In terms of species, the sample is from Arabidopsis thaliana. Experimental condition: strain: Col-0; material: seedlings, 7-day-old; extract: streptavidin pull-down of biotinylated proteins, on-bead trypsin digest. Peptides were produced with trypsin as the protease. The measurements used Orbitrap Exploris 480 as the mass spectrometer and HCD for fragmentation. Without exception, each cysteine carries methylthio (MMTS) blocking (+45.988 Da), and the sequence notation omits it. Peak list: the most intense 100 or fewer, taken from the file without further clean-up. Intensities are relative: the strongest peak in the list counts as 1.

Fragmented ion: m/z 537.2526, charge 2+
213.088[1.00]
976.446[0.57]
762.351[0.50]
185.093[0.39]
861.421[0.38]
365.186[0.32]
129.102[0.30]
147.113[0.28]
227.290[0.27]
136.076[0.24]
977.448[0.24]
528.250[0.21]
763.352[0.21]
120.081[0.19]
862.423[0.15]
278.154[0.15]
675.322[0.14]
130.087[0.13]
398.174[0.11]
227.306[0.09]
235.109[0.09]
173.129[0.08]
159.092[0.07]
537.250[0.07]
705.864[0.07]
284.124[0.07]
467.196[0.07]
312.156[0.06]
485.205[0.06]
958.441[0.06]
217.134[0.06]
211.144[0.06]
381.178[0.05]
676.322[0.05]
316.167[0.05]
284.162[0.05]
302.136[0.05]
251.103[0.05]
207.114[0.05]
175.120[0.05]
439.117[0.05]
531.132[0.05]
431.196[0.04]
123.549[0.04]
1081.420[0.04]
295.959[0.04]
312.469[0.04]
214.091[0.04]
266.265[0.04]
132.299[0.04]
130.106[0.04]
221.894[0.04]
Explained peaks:
ion	m/z
immonium F	120.081
y1-H2O	129.102
y1-NH3	130.087
y1-H2O isotope	130.106
immonium Y	136.076
y1	147.113
a2	185.093
SF-CO internal	207.114
b2	213.088
b2 isotope	214.091
SF internal	235.109
YS internal	251.103
y2	278.154
DVS-H2O internal	284.124
a3	284.162
DVS internal	302.136
b3	312.156
y3	365.186
b4-H2O	381.178
SFY internal	398.174
SFYS internal	485.205
y4	528.250
prec^2	537.250
y5	675.322
y5 isotope	676.322
y6	762.351
y6 isotope	763.352
y7	861.421
y7 isotope	862.423
y8-H2O	958.441
y8	976.446
y8 isotope	977.448
Plausible peptides:
1. PDVSFYSMK, 0.99
Modified residues: none; Chemical formula: C49H72N10O15S; Calculated monoisotopic mass: 1072.4899 Da; Intensity explained: 83%; Bond coverage: 8 of 8; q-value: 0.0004; Precursor neutral mass: 1072.491 Da